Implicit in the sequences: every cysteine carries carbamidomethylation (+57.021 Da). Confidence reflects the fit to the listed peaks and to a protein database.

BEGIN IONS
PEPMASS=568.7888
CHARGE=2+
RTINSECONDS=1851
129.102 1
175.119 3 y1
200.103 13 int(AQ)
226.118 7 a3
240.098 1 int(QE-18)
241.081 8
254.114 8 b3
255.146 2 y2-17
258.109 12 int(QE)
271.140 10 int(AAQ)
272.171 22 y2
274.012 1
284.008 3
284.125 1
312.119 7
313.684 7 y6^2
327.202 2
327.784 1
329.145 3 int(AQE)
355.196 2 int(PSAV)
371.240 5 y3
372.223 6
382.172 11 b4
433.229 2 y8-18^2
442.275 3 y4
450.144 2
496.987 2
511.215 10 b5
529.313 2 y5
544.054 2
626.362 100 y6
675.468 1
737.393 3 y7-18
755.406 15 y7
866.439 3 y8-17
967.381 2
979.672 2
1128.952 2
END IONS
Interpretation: (pyro)-QAAQEPSAVPR (99%)
Modifications: cyclisation to pyroglutamate on the N-terminus; Chemical formula: C48H77N15O17; Calculated mass: 1135.5622 Da; Explained intensity: 86%; Backbone bonds with an ion: 8 of 10; Protein: Forkhead box protein J1 (FOXJ1, Q92949); Order taken from the database: Q1-A3

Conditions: Derived from Homo sapiens. Cleavage enzyme: trypsin. Fragmentation type: HCD.